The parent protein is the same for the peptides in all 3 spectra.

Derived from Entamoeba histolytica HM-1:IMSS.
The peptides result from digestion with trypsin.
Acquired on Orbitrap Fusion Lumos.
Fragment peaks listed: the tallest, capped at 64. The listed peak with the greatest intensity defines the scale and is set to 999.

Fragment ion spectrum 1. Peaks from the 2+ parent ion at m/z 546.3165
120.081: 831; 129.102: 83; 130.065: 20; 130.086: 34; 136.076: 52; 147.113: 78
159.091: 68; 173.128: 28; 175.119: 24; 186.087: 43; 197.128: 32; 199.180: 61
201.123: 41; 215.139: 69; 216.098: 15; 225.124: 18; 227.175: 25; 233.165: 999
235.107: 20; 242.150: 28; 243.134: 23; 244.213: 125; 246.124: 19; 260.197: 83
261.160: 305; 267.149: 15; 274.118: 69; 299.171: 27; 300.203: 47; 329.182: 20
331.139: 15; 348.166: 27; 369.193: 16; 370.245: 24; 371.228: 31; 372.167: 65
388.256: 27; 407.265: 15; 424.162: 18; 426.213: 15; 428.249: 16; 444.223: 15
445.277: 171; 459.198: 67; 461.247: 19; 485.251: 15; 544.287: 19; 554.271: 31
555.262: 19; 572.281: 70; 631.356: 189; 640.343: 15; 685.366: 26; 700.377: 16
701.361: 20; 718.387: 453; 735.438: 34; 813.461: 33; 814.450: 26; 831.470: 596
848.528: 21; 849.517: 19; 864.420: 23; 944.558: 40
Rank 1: FIISWGQLK
Estimated confidence: 99%
Other contenders: nothing close
Peak identities:
233.17	a2
120.08	immonium F
831.47	y7
718.39	y6
261.16	b2
631.36	y5
445.28	y4
260.20	y2
129.10	y1-H2O
147.11	y1
274.12	int(SW)
159.09	immonium W
459.20	int(SWGQ)
372.17	int(WGQ)
199.18	int(II-CO)
186.09	int(GQ)
201.12	int(IS)
944.56	y8
130.09	y1-NH3
813.46	y7-H2O
371.23	y3-NH3
173.13	int(IS-CO)
242.15	int(QL)
299.17	int(GQL)
388.26	y3
814.45	y7-NH3
227.18	int(II)
370.25	y3-H2O
701.36	y6-NH3
246.12	int(SW-CO)
700.38	y6-H2O
428.25	y4-NH3
444.22	int(ISWG)
485.25	int(WGQL)
331.14	int(SWG)

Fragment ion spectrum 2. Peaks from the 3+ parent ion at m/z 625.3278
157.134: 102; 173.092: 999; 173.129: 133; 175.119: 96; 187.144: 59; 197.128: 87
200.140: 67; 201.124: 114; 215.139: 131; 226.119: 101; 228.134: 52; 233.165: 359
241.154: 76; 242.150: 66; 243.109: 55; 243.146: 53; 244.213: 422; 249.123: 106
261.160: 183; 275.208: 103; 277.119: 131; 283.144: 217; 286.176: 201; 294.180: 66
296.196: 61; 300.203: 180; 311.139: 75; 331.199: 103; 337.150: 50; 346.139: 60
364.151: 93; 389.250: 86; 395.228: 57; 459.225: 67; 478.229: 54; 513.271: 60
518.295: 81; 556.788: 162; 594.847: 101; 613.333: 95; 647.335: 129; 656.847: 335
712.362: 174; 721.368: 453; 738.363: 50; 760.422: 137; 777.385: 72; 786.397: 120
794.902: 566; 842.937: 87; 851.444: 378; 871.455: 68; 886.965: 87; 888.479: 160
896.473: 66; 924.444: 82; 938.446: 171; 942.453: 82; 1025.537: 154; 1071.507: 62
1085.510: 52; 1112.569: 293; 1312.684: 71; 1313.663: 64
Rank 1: TALFESISHQIEENKK
Estimated confidence: 99%
Other contenders: nothing close
Peak identities:
173.09	b2
794.90	y13++
721.37	y12++
851.44	y14++
233.17	int(LF-CO)
656.85	y11++
1112.57	y9
286.18	b3
261.16	int(LF)
712.36	y12-H2O++
556.79	y9++
888.48	y7
1025.54	y8
760.42	y6
173.13	int(SI-CO)
277.12	int(FE)
647.34	y5
201.12	int(SI)
249.12	int(FE-CO)
275.21	y2
613.33	y10++
364.15	int(FES)
842.94	y14-NH3++
886.97	y15++
389.25	y3
518.30	y4
1312.68	y11
871.46	y7-NH3
242.15	int(QI)
346.14	int(FES-H2O)
513.27	y8++
243.15	int(NK)

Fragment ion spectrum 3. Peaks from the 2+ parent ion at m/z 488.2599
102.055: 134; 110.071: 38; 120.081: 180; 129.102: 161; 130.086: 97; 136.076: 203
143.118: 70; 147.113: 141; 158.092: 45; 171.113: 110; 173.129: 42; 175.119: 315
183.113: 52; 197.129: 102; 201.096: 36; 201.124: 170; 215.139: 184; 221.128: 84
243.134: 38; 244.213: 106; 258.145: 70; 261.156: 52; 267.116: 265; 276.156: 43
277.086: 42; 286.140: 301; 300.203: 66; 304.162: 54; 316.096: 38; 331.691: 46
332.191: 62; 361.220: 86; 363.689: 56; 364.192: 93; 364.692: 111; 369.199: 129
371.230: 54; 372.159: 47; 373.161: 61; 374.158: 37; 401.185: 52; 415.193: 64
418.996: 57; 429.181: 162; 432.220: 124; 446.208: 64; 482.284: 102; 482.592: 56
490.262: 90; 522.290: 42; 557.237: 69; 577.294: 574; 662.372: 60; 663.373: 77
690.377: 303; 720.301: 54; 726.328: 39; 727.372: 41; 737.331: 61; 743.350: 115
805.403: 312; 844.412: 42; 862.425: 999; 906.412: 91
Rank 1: IGDISESVR
Estimated confidence: 99%
Other contenders: nothing close
Peak identities:
862.43	y8
577.29	y5
175.12	y1
805.40	y7
690.38	y6
286.14	b3
201.12	int(IS)
102.06	immonium E
171.11	b2
490.26	y4
361.22	y3
258.15	a3
143.12	a2
183.11	int(IS-H2O)
158.09	y1-NH3
844.41	y8-H2O
173.13	int(IS-CO)

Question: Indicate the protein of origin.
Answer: Uncharacterized protein (EHI_013190, C4LX85).

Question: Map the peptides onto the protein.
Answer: FIISWGQLK (233-241), TALFESISHQIEENKK (641-656), IGDISESVR (764-772).

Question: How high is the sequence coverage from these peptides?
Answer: The peptides include 34 of the 853 residues of the protein (4%).